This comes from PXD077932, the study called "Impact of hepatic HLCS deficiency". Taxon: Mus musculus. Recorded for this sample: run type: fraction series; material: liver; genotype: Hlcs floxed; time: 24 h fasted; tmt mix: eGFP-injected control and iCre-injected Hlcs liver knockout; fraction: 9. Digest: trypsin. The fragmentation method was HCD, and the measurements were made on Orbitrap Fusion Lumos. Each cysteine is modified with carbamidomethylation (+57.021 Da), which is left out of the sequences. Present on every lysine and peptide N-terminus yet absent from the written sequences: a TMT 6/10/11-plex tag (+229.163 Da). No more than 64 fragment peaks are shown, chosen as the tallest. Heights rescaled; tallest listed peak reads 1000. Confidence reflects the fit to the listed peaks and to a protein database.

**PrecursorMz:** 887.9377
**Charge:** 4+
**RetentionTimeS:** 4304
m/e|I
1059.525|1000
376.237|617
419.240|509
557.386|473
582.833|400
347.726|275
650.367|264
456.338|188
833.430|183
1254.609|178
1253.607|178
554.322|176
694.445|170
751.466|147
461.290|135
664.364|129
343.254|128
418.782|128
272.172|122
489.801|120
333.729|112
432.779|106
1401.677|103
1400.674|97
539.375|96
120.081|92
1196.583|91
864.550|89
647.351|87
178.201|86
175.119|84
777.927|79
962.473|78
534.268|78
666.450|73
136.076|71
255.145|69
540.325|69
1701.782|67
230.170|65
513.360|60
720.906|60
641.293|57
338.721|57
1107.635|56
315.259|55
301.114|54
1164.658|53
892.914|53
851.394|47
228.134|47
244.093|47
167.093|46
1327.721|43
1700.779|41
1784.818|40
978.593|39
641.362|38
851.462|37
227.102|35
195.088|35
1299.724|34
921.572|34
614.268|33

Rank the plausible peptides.
LITHGLGGEGYLNFM(+15.99)GNEFGHPEWLDFPR (0.99)

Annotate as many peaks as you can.
y1: 175.119
y2: 272.172
y3: 419.240
y4: 534.268
y5: 647.351
y6: 833.430
y7: 962.473
y8: 1059.525
y9: 1196.583
y10: 1253.607
y11: 1400.674
y14: 1700.779
b1: 343.254
b2: 456.338
b3: 557.386
b4: 694.445
b4++: 347.726
b5: 751.466
b5++: 376.237
b6: 864.550
b6++: 432.779
b7: 921.572
b7++: 461.290
b8: 978.593
b8++: 489.801
b9: 1107.635
b9++: 554.322
b10: 1164.658
b10++: 582.833
b11: 1327.721
b11++: 664.364
b12++: 720.906
b13++: 777.927
b14++: 851.462
y2-NH3: 255.145
b3-H2O: 539.375
b4-H2O++: 338.721
a1: 315.259
a4: 666.450
a11: 1299.724
int. HG-CO: 167.093
int. HG: 195.088
int. PE: 227.102
int. LN: 228.134
int. NE: 244.093
int. GNE: 301.114
int. PEWLD: 641.293
imm. F: 120.081
imm. Y: 136.076
tag ion: 230.170
y10 iso1: 1254.609
y11 iso1: 1401.677
y14 iso1: 1701.782

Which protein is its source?
1,4-alpha-glucan-branching enzyme (Gbe1, Q9D6Y9), residues 525 to 553; the same sequence is also encoded elsewhere (other genes: 1).